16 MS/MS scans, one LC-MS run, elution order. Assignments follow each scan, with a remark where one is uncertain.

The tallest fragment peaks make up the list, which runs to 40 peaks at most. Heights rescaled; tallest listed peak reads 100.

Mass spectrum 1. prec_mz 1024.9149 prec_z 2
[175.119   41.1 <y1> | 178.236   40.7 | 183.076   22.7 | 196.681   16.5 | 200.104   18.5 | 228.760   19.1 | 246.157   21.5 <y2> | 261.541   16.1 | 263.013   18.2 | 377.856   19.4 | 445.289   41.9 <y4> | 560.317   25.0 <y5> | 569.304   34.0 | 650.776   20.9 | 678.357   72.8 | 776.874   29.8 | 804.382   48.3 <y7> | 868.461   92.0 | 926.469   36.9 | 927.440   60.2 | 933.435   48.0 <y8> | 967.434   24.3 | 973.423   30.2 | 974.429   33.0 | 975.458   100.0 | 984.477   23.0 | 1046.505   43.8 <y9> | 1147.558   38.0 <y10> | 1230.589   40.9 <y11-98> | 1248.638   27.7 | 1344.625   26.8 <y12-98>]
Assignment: ESSDSTNT(ph)TIEDEDAKAR
Confidence: tentative
Competing matches: ESSDS(ph)TNTTIEDEDAKAR (speculative); ESS(ph)DSTNTTIEDEDAKAR (speculative); ESSDSTNTT(ph)IEDEDAKAR (speculative)

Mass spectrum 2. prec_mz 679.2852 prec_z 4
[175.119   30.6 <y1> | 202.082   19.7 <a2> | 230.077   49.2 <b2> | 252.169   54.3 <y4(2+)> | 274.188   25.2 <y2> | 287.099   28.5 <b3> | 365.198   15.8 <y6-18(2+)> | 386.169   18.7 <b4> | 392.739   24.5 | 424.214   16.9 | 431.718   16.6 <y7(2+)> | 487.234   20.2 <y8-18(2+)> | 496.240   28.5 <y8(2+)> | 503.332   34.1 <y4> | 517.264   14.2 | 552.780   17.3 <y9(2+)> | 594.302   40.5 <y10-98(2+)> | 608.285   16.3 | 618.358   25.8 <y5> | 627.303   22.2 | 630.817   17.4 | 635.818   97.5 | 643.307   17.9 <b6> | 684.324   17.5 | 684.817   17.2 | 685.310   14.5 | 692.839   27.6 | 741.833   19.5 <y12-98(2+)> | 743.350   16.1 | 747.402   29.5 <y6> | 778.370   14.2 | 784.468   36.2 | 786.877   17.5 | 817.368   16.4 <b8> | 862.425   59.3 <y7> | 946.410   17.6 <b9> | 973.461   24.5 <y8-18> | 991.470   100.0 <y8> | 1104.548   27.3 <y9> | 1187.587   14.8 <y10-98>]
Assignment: NDGVKESSESTNT(ph)T(ph)IEDEDTKVR
Confidence: speculative
Competing matches: NDGVKESSES(ph)T(ph)NTTIEDEDTKVR (speculative); NDGVKESSES(ph)TNTT(ph)IEDEDTKVR (speculative); NDGVKESSEST(ph)NTT(ph)IEDEDTKVR (speculative)

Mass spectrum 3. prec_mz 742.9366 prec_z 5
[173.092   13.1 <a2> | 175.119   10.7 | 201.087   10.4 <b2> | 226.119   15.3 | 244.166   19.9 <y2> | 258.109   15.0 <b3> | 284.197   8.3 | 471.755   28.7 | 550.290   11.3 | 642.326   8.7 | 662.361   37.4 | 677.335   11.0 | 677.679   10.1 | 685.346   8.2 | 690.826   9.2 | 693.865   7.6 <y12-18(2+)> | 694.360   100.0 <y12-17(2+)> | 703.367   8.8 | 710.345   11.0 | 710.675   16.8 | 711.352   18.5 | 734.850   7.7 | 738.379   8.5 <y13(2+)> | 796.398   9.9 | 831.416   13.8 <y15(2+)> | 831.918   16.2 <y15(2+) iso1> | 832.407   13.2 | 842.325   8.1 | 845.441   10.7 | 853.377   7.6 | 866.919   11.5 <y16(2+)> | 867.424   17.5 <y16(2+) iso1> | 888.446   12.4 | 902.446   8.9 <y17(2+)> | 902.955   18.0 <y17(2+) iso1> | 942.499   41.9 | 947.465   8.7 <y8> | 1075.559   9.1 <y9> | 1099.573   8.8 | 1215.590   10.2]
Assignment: AEGAGTEEEGT(ph)PKESEPQAAADATEVKESTEEKPK
Confidence: tentative
Competing matches: AEGAGTEEEGTPKES(ph)EPQAAADATEVKESTEEKPK (speculative); AEGAGT(ph)EEEGTPKESEPQAAADATEVKESTEEKPK (speculative)
Protein: Brain acid soluble protein 1 (Basp1, Q91XV3)

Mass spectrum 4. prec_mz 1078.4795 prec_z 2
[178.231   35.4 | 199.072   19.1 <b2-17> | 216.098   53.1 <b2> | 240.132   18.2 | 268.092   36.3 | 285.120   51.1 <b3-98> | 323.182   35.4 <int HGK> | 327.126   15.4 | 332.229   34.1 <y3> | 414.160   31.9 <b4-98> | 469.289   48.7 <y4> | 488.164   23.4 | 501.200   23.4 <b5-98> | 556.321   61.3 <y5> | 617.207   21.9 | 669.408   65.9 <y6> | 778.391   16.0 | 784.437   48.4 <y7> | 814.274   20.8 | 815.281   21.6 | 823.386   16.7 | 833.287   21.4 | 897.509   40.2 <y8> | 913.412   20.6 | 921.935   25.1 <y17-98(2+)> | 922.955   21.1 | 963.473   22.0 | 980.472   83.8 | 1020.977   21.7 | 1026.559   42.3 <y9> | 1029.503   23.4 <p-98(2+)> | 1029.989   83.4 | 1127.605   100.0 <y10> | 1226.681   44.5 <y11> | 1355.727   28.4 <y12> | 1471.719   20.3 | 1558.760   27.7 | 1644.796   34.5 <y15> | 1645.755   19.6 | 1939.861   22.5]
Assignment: SQS(ph)ESSDEVTELDLSHGKK
Confidence: fair
Competing matches: SQSES(ph)SDEVTELDLSHGKK (speculative)
Protein: C2 domain-containing protein 5 (C2cd5, Q7TPS5)

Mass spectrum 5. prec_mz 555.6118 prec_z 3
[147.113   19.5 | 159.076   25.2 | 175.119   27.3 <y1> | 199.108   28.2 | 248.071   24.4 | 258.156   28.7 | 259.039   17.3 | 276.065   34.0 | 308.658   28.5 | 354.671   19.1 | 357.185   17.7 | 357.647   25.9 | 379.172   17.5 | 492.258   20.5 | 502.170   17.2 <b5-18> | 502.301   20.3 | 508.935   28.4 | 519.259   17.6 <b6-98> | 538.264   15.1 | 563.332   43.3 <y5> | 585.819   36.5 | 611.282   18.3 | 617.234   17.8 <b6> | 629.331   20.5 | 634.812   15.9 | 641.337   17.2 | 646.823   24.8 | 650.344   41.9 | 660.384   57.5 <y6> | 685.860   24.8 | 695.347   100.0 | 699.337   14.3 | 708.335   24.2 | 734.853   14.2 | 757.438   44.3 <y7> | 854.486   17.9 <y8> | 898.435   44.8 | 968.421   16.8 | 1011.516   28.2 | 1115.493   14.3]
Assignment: S(ph)PSPAPPPPPPPPPPR
Confidence: tentative
Competing matches: SPS(ph)PAPPPPPPPPPPR (speculative)
Protein: Serine/arginine repetitive matrix protein 1 (Srrm1, Q52KI8)

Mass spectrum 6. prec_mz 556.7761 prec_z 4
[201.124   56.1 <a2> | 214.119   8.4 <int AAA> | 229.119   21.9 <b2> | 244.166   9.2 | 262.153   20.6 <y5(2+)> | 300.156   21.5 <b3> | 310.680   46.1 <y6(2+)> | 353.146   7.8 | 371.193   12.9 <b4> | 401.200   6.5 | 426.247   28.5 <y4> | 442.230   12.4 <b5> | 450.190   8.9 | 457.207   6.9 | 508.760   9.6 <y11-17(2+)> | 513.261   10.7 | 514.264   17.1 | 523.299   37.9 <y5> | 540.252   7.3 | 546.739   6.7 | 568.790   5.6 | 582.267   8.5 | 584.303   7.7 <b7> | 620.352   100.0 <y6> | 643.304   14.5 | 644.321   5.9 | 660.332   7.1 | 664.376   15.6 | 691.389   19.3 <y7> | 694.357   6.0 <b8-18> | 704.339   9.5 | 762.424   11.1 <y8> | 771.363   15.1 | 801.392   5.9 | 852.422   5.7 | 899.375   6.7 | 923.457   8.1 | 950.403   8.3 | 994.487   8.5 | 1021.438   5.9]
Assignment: DLAAAAAQKS(ph)PSAEAAAPPPGPR
Confidence: fair
Competing matches: DLAAAAAQKSPS(ph)AEAAAPPPGPR (speculative)
Protein: G protein-regulated inducer of neurite outgrowth 1 (Gprin1, Q3UNH4)

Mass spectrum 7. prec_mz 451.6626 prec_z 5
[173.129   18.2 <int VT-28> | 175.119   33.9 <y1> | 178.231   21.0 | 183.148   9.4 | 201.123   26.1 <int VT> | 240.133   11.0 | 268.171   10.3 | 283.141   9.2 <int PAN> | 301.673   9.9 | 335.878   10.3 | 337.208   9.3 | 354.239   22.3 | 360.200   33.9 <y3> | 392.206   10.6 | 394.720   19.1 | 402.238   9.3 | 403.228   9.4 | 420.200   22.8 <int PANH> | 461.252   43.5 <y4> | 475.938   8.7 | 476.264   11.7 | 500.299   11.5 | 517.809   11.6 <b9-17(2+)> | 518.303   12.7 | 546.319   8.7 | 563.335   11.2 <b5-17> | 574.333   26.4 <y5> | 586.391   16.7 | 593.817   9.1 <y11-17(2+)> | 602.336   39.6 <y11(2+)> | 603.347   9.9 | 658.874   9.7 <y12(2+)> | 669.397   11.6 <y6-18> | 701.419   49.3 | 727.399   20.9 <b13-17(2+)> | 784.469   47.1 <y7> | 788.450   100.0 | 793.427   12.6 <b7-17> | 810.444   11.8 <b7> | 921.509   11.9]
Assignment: QVRPVTEKLPANHPLLTGQR
Confidence: good
Protein: V-type proton ATPase catalytic subunit A (Atp6v1a, P50516)

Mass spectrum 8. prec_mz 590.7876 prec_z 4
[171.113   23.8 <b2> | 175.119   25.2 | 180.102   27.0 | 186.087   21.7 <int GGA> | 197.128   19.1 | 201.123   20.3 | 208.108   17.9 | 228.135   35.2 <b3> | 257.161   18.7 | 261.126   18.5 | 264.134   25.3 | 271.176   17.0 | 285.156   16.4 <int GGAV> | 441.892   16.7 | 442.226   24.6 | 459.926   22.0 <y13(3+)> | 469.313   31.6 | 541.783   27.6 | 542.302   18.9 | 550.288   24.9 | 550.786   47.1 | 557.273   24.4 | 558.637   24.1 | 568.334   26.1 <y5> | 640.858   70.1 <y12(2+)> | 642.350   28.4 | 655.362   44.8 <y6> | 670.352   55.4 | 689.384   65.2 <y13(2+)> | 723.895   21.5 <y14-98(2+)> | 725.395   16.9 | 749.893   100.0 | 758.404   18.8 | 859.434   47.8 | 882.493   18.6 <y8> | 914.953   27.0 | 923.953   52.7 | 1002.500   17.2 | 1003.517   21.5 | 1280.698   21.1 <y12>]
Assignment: LGGAVEDSSS(ph)PPSTLNLSGAHRK
Confidence: good
Protein: Caytaxin (Atcay, Q8BHE3)

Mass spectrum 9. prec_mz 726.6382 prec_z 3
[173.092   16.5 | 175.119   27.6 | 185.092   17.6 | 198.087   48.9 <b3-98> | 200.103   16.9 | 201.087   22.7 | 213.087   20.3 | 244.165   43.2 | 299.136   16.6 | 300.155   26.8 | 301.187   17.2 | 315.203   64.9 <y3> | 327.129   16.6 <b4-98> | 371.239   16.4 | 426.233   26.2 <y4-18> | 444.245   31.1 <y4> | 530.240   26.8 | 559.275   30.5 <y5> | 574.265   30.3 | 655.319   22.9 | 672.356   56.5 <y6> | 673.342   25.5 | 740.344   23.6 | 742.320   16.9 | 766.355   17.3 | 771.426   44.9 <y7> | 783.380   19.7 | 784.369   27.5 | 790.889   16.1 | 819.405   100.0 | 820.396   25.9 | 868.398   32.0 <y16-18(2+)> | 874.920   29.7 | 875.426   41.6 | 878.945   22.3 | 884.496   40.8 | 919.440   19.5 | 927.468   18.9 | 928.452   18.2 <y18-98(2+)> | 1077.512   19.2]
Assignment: GS(ph)AEGS(ph)SDEEGKLVIDEPAK
Confidence: speculative
Competing matches: GS(ph)AEGSS(ph)DEEGKLVIDEPAK (speculative); GSAEGS(ph)S(ph)DEEGKLVIDEPAK (speculative)
Protein: Hepatoma-derived growth factor (Hdgf, P51859)

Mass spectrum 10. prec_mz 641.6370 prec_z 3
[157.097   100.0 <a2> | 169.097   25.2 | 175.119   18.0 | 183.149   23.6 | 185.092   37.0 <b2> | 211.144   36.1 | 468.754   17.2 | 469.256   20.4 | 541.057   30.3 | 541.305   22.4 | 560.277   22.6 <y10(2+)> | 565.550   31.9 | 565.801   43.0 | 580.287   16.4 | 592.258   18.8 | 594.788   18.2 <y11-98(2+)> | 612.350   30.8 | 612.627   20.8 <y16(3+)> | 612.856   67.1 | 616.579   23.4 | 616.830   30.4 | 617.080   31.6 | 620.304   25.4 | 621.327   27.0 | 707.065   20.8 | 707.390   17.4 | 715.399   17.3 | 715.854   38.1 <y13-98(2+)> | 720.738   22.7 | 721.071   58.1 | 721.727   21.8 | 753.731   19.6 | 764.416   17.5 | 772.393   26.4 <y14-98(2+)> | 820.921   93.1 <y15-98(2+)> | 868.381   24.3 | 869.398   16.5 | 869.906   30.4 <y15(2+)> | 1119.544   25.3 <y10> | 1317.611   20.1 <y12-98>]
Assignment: SPPLLES(ph)PDASRESMVK
Confidence: good
Protein: Sorting nexin-17 (Snx17, Q8BVL3)

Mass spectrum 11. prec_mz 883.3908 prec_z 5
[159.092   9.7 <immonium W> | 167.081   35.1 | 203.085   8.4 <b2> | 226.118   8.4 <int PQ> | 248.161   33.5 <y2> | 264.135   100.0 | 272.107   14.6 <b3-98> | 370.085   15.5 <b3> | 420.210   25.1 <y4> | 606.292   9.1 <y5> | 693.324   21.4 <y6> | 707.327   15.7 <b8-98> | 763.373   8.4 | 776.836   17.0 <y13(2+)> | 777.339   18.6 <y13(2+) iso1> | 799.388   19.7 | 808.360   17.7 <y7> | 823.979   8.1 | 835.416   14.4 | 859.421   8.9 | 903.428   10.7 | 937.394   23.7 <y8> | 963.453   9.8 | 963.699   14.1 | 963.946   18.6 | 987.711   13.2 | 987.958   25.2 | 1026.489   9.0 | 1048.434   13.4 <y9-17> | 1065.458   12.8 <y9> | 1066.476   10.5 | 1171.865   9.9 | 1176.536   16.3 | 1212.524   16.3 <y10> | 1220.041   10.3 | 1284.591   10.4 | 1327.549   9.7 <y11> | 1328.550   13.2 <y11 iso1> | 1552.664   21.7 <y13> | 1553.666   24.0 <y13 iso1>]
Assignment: MAS(ph)PPPSGPPSAAHTPFHQSPVEEKSEPQDFQEDSWGDTK
Confidence: fair
Competing matches: MASPPPSGPPSAAHTPFHQS(ph)PVEEKSEPQDFQEDSWGDTK (speculative)
Protein: Microtubule-associated protein 1A (Map1a, Q9QYR6)

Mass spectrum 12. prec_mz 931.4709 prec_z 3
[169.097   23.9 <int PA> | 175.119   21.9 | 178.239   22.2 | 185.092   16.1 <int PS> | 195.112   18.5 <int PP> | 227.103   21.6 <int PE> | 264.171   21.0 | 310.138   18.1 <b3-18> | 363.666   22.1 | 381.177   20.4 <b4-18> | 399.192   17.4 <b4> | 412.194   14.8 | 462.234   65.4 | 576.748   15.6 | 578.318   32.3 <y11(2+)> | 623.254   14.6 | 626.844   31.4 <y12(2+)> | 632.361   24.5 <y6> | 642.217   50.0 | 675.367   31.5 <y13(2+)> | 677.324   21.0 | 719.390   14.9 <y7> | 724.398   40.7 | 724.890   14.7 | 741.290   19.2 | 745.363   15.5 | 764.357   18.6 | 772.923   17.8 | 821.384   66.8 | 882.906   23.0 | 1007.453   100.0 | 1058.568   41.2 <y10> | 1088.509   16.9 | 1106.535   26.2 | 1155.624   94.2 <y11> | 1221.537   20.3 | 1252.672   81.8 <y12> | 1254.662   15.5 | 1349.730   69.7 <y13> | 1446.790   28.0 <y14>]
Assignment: ETPAPPPST(ph)PPPPPPPPPEISPSTSLK
Confidence: tentative
Competing matches: ETPAPPPS(ph)TPPPPPPPPPEISPSTSLK (speculative)
Protein: KN motif and ankyrin repeat domain-containing protein 4 (Kank4, Q6P9J5)

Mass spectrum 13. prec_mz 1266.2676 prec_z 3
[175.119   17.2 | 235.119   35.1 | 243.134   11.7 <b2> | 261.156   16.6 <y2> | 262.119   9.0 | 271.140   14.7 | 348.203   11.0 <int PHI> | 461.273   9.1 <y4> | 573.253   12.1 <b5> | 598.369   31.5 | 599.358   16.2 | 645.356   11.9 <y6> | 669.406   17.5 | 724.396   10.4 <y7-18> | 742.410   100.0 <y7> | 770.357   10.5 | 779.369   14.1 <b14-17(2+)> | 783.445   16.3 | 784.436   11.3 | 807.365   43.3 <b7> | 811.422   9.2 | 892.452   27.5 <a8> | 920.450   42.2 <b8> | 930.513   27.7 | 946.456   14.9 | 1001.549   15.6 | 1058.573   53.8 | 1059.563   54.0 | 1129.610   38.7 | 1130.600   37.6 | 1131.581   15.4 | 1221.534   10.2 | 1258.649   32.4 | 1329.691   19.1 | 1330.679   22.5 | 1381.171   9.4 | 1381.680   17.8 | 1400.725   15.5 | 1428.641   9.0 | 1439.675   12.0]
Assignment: IEDSQPHIPLIDDTDLEEDAALKQNSS(ph)PPSSLNK
Confidence: fair
Competing matches: IEDSQPHIPLIDDTDLEEDAALKQNS(ph)SPPSSLNK (speculative)
Protein: Plasma membrane calcium-transporting ATPase 2 (Atp2b2, Q9R0K7)

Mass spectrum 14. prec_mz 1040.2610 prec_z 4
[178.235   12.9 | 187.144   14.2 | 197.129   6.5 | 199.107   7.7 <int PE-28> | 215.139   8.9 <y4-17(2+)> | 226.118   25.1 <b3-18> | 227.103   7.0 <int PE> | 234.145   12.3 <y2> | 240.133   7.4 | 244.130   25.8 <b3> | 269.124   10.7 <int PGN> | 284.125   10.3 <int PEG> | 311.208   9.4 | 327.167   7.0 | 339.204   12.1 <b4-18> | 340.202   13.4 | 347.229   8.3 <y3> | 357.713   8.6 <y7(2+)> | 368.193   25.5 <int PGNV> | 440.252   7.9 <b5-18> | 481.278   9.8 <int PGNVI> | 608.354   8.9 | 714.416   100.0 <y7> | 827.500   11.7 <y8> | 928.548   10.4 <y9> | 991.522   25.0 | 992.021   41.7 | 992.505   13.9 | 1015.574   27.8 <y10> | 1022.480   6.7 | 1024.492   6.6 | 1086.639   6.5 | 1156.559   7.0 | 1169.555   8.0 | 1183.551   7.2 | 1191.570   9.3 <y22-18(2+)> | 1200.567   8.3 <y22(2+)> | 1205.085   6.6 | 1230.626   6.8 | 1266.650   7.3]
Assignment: AATITGTLSRISLNDDEEEKGTNPEGLS(ph)YSTLPGNVISK
Confidence: speculative
Competing matches: AATITGTLSRIS(ph)LNDDEEEKGTNPEGLSYSTLPGNVISK (speculative); AATITGTLSRISLNDDEEEKGT(ph)NPEGLSYSTLPGNVISK (speculative); AATITGTLS(ph)RISLNDDEEEKGTNPEGLSYSTLPGNVISK (speculative)

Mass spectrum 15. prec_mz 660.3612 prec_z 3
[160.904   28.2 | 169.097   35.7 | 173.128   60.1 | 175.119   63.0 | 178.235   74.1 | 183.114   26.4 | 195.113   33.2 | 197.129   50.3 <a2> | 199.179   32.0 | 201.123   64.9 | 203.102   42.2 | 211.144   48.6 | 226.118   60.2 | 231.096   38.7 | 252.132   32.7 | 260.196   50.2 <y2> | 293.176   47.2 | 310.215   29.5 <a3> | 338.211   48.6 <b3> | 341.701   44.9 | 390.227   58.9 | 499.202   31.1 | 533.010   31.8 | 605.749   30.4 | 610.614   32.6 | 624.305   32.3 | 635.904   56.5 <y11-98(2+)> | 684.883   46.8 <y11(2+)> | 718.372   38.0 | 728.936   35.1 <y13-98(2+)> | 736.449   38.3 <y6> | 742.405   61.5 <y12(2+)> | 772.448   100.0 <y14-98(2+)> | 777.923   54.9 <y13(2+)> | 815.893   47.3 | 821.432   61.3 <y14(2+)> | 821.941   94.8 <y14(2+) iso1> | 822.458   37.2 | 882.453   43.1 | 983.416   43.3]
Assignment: (pyro)-QILSADLRS(ph)PVYLTVLK
Confidence: good
Protein: Puromycin-sensitive aminopeptidase (Npepps, Q11011)

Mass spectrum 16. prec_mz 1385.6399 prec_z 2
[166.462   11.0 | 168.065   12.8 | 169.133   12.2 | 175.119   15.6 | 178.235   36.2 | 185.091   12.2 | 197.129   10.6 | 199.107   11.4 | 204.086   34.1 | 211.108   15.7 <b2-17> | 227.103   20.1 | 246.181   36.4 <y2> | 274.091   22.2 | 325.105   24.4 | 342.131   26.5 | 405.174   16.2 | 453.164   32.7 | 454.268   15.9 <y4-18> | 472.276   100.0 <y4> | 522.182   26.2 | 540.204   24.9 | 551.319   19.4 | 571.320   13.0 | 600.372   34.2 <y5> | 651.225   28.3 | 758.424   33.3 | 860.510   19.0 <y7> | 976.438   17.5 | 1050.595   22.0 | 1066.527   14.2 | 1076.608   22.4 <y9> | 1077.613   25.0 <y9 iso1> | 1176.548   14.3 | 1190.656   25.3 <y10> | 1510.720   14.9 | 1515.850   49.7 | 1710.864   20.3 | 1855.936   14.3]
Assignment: NIDQSEFEGFS(ph)FVNSEFLKPEVK
Confidence: tentative
Competing matches: NIDQS(ph)EFEGFSFVNSEFLKPEVK (tentative)
Protein: Isoform Beta-II of Protein kinase C beta type (Prkcb, P68404-2)

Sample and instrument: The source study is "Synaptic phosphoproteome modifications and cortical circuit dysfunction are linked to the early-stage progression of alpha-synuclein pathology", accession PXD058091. The sample comes from Mus musculus. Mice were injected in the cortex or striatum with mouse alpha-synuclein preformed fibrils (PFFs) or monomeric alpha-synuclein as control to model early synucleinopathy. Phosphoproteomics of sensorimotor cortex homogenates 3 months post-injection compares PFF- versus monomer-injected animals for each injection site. Recorded for this sample: strain: C57; material: sensorimotor cortex homogenate; treatment: monomeric alpha-synuclein (control); time: 3 months post-injection; extract: phosphopeptide enrichment (PolyMAC). Enzyme: trypsin. The measurements used Orbitrap Fusion Lumos as the mass spectrometer and HCD for fragmentation.